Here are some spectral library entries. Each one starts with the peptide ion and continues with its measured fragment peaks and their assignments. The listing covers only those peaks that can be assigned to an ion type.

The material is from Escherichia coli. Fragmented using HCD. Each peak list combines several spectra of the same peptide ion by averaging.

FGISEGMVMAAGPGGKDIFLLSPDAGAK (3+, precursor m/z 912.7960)
205.0975 562 b2+
217.0818 112 SE internal
218.1497 89 y2+
226.1185 117 AGP internal
229.1183 228 DI internal
244.0927 163 DAG internal
258.1449 122 y3-NH3+
275.1722 167 y3+
318.1814 256 b3+
346.2093 477 y4+
405.2131 141 b4+
516.2468 150 b5-H2O+
558.2885 716 y6+
645.3211 835 y7+
758.4043 529 y8+
793.4307 238 y16++
821.9432 428 y17++
857.4607 344 y18++
871.4916 311 y9+
892.9798 360 y19++
958.4998 530 y20++
1008.0345 462 y21++
1018.5562 605 y10+
1073.5486 212 y22++
1102.0695 530 y23++
1102.5663 999 y23++ isotope
1201.5959 167 y25-NH3++
1210.1060 747 y25++
1246.6511 183 y12+
1295.6530 207 b27++
1585.8441 156 y16+
1642.8704 245 y17+
Confidence: 0.99

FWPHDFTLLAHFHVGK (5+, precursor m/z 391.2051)
147.1139 755 y1+
159.0928 944 immonium W
186.1249 288 y2-H2O+
204.1356 861 y2+
303.2051 440 y3+
306.1620 714 a2+
350.1482 448 PHD internal
362.7001 999 y6++
398.2192 805 y7++
440.2629 437 y4+
454.7615 657 y8++
587.3333 635 y5+
588.3279 281 y5+ isotope
598.2678 347 PHDFT internal
724.3903 293 y6+
Confidence: 0.99

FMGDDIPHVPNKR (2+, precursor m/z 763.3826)
175.1190 134 y1+
201.1231 32 DI-CO internal
229.1183 21 DI internal
235.1192 70 PH internal
251.1215 154 a2+
279.1160 66 b2+
288.0824 28 GDD internal
303.2134 13 y2+
304.0955 14 MGD internal
311.1710 21 VPN internal
336.1373 18 b3+
375.7223 27 y6++
401.1664 20 GDDI internal
419.1225 48 MGDD internal
424.2487 189 y7++
451.1633 34 b4+
480.7899 57 y8++
497.2797 59 y4-NH3+
514.3093 603 y4+
538.3049 54 y9++
548.1799 36 b5-H2O+
566.1913 142 b5+
595.8139 12 y10++
613.3788 106 y5+
624.3282 86 y11++
651.2804 103 a6+
661.2623 18 b6-H2O+
673.3794 20 PHVPNK internal
679.2735 65 b6+
689.8495 56 y12++
750.4361 75 y6+
847.4898 999 y7+
913.3874 84 b8+
960.5745 73 y8+
984.4631 64 a9+
1012.4551 168 b9+
1075.5979 39 y9+
1190.6321 15 y10+
1247.6498 109 y11+
1351.6482 22 b12+
Confidence: 0.99